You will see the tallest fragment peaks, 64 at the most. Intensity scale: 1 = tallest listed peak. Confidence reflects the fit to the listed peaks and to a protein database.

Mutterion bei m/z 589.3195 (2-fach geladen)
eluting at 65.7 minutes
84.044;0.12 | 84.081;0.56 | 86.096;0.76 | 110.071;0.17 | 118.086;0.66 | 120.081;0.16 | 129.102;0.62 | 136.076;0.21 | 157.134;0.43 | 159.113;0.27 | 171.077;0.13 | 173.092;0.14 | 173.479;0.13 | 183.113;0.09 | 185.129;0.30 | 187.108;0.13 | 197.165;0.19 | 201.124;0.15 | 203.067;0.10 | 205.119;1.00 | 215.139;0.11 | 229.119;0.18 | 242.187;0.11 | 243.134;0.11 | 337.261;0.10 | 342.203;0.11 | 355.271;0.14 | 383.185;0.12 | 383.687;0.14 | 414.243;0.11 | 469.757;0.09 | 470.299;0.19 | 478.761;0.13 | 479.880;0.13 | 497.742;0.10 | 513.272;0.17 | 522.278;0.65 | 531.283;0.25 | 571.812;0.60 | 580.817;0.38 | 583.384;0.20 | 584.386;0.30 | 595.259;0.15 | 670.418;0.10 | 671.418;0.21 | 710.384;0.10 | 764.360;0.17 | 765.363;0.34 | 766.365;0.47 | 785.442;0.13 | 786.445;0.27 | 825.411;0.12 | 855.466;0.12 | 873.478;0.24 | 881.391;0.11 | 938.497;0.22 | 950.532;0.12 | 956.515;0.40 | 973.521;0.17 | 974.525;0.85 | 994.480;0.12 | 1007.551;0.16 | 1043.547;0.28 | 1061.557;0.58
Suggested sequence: KLLDLSDSTSV, probability 99%
Modifications: none
Bonds covered: 8 of 10
Protein match: Rho-associated protein kinase 1 (ROCK1, Q13464)
Protein positions: 1093-1103
Measured neutral mass: 1176.624 Da
Stretches of unproven order: K1-L2, S8-T9
What each peak is: 118.086 y1, 205.119 y2, 595.259 y6, 242.187 b2, 355.271 b3, 470.299 b4, 583.384 b5, 670.418 b6, 785.442 b7, 973.521 b9, 187.108 y2-H2O, 337.261 b3-H2O, 342.203 internal LLD, 84.081 imm K-NH3, 86.096 imm L/I

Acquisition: Source organism: Homo sapiens. Sample details: run type: fraction series; strain: SK-N-MC expressing HLA-A*02:01; material: cells; health: Ewing sarcoma; treatment: interferon gamma; dose: 100 IU/mL; time: 24 h; extract: HLA class I peptides (bb7.2 immunoprecipitation); fraction: 10. Digestion enzyme: none used. Acquired on Orbitrap Fusion with HCD.